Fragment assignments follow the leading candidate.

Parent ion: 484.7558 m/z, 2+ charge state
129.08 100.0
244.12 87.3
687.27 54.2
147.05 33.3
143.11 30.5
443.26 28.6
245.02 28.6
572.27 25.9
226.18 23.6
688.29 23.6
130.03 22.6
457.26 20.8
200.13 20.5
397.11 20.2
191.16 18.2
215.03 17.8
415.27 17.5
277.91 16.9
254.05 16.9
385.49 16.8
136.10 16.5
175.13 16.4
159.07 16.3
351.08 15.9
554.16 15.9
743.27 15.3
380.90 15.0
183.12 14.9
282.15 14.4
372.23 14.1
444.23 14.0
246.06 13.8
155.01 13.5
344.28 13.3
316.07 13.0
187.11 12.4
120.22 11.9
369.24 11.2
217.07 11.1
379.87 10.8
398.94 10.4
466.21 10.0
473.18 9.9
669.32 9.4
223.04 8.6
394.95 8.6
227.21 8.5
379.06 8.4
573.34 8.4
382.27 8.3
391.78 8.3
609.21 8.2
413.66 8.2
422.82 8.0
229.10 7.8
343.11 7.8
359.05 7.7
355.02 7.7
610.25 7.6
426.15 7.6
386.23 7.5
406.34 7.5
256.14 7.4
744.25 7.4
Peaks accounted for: 147.05 is y1 +K, 244.12 is y2 +P, 372.23 is y3 +K, 443.26 is y4 +A, 572.27 is y5 +E, 687.27 is y6 +D, 344.28 is y6++, 183.12 is b2 +(-h2o)-EA, 282.15 is b3 +V, 397.11 is b4 +D, 129.08 is y1-H2O, 426.15 is y4-NH3, 669.32 is y6-H2O, 155.01 is a2, 254.05 is a3, 573.34 is y5 isotope, 688.29 is y6 isotope
Matches: {"(-h2o)-EAVDEAKPK": "99%"}
Modified residues: dehydration on the N-terminus | Error: -0.4 ppm | Backbone bonds with an ion: 7 of 8 | Measured neutral mass: 967.497 Da | Order not shown by the fragments: E1-A2

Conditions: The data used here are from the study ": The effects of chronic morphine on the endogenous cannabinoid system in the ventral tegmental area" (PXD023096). The sample was taken from Rattus norvegicus. Sample conditions: strain: Sprague Dawley; material: ventral tegmental area tissue; extract: RIPA lysate, SDS-PAGE in-gel trypsin digest. The data come from Orbitrap Fusion Lumos. Low-resolution MS/MS; allow 0.5 m/z on fragment masses.